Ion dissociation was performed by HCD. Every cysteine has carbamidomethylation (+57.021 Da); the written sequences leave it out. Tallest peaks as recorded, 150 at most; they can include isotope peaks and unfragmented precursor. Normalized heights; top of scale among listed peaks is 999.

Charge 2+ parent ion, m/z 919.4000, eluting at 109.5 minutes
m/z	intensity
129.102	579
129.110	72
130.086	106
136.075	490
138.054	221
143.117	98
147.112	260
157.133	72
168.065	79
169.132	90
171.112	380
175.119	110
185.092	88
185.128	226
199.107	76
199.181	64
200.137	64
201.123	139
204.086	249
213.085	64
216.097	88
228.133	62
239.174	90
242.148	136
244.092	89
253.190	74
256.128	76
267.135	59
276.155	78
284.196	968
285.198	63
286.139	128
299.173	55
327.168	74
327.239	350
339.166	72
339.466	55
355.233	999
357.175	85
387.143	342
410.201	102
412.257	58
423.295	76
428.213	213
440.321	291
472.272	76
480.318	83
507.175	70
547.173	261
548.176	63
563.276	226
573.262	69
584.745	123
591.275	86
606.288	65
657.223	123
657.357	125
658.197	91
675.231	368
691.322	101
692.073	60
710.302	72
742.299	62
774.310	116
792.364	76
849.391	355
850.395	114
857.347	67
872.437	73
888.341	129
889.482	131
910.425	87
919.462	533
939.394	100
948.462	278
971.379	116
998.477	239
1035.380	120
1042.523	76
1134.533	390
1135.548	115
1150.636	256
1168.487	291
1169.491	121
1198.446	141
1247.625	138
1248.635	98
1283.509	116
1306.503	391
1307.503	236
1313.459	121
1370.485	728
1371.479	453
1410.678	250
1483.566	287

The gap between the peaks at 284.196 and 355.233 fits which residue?
Subtraction gives 71.037, which matches the residue mass of alanine (A) (71.037).

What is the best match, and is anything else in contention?
GLLALGDYM[Oxidation]NVQCHAC
Probability correct: 0.99

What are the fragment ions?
{"136.075": "imm Y", "143.117": "a(2)", "171.112": "b(2)", "242.148": "internal ALG", "284.196": "b(3)", "285.198": "b(3) iso1", "286.139": "internal LGD", "327.239": "a(4)", "355.233": "b(4)", "357.175": "internal ALGD", "387.143": "y(3)", "547.173": "y(4)", "548.176": "y(4) iso1", "658.197": "y(5)-NH3", "675.231": "y(5)", "774.310": "y(6)", "888.341": "y(7)", "971.379": "y(8)-CH4SO", "1035.380": "y(8)", "1198.446": "y(9)", "1313.459": "y(10)", "1370.485": "y(11)", "1371.479": "y(11) iso1", "1483.566": "y(12)"}

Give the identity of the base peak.
m/z 355.233 = b(4); the first 4 residues (GLLA), charge 1+.

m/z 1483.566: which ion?
For m/z 1483.566, the assignment is y(12): the last 12 residues (LGDYMNVQCHAC), charge 1+.

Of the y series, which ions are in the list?
y3, y4, y5, y6, y7, y8, y9, y10, y11 and y12.